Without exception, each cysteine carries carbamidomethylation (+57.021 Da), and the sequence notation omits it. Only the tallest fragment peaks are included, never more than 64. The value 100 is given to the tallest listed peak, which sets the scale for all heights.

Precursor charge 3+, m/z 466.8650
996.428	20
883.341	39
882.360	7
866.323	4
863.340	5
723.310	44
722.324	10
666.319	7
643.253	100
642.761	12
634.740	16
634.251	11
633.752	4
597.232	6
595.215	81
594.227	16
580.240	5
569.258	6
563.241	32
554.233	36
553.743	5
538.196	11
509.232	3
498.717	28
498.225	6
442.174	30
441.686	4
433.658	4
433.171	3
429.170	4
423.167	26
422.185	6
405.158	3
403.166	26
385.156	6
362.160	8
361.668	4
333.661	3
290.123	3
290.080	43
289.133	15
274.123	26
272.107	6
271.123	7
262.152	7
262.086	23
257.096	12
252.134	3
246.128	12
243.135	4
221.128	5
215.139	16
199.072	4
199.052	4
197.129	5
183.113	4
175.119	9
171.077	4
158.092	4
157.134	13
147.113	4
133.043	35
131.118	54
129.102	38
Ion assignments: no ion series assigned
Top hit: no confident match
Observed mass: 1397.573 Da

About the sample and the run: The sample under study is from Dicentrarchus labrax. Recorded for this sample: material: blood serum. Protease for the digest: trypsin. Data acquired on Orbitrap Exploris 480.